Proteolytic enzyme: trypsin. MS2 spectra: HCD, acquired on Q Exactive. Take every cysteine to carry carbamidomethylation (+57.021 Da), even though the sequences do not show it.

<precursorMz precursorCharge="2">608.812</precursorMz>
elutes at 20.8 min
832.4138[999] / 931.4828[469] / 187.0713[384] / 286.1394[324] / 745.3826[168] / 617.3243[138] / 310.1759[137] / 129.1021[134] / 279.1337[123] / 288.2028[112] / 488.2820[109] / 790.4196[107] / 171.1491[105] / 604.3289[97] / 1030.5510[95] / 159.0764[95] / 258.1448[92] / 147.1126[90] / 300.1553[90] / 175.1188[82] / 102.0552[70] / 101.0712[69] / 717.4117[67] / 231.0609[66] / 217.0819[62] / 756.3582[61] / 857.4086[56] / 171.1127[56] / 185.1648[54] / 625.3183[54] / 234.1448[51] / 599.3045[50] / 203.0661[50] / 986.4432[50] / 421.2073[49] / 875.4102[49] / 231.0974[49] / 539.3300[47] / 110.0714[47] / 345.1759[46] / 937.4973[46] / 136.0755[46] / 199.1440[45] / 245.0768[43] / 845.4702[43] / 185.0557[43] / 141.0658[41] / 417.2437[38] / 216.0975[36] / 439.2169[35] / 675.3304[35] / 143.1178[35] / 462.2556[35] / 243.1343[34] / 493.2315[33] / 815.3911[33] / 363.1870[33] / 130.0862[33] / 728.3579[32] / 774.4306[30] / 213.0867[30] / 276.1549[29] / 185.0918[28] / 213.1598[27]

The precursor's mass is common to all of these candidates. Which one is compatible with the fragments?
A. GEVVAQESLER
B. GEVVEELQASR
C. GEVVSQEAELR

C (GEVVSQEAELR). b and y ions that find a matching peak: 7 for A, 6 for B and 11 for C.

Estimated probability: 99%
Annotated peaks: 101.0712 -> Q immonium | 102.0552 -> E immonium | 159.0764 -> a2+ | 171.1491 -> int(VV-CO) | 175.1188 -> y1+ | 187.0713 -> b2+ | 199.1440 -> int(VV) | 216.0975 -> int(SQ) | 243.1343 -> int(EL) | 258.1448 -> a3+ | 286.1394 -> b3+ | 288.2028 -> y2+ | 417.2437 -> y3+ | 488.2820 -> y4+ | 617.3243 -> y5+ | 728.3579 -> y6-NH3+ | 745.3826 -> y6+ | 815.3911 -> y7-NH3+ | 832.4138 -> y7+ | 931.4828 -> y8+ | 1030.5510 -> y9+